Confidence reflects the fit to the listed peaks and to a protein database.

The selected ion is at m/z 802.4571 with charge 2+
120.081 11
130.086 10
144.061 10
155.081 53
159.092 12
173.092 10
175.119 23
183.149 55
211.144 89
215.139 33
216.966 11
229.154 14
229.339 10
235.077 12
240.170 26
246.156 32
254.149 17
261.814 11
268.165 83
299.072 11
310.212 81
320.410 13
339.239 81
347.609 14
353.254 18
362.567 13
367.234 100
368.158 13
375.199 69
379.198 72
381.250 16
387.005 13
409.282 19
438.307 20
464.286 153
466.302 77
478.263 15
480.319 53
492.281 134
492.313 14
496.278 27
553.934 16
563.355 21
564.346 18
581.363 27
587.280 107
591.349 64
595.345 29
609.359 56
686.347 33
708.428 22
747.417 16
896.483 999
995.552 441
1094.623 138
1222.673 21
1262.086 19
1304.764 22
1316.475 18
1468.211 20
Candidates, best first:
#1 EIGPLVVPIVPDEAR (99%)
Modifications: none | Elemental formula: C73H122N18O22 | Precursor mass error: +1.0 ppm | Share of listed intensity explained: 77% | Bond coverage: 9 of 14 | Neutral mass: 1602.900 Da | Stretches of unproven order: E1-G3, P4-L5, P8-I9, P11-D12
Explained peaks: y1 175.119; y2 246.156; y3 375.199; y5 587.280; y6 686.347; y8 896.483; y9 995.552; y10 1094.623; y12 1304.764; b6 609.359; b7 708.428; y11-H2O++ 595.345; b4-H2O 379.198; b5-H2O 492.281; b6-H2O 591.349; a2 215.139; a6 581.363; internal-GP 155.081; internal-PL-CO 183.149; internal-PL 211.144; internal-IGP 268.165; internal-PLV 310.212; internal-GPLV 367.234; internal-IGPL 381.250; internal-PLVV 409.282

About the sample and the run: This one is from Candidatus Thiodictyon syntrophicum str. Cad16. Sample conditions: strain: Cad16T; genome: GCA_002813775.1; material: cells from in situ dialysis bag culture; medium: autotrophic Pfennig's medium II; setting: Lake Cadagno chemocline, in situ. The protease used was trypsin. Acquired on Q Exactive with HCD.